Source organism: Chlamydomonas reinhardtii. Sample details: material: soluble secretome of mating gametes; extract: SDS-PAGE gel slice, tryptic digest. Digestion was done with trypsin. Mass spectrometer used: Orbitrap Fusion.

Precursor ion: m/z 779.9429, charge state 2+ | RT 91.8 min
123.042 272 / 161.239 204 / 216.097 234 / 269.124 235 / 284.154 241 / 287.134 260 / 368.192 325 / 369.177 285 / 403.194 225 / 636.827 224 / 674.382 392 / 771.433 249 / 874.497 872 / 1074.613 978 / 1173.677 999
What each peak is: 216.097 b2 | 269.124 b3-H2O | 287.134 b3 | 368.192 b4-H2O | 369.177 b4-NH3 | 674.382 y8 | 771.433 p-NH3^2 | 874.497 y10 | 1074.613 y12 | 1173.677 y13
Leading candidate: QSAVVSLTVGSAGALAK (probable)
Molecular formula: C67H119N19O23
Monoisotopic mass: 1557.8726 Da
Mass error: -0.9 ppm
Intensity explained: 81%
Taxon: Chlamydomonas reinhardtii
Observed mass: 1557.871 Da
Stretches of unproven order: Q1-S2, S6-L7, T8-V9, G10-K17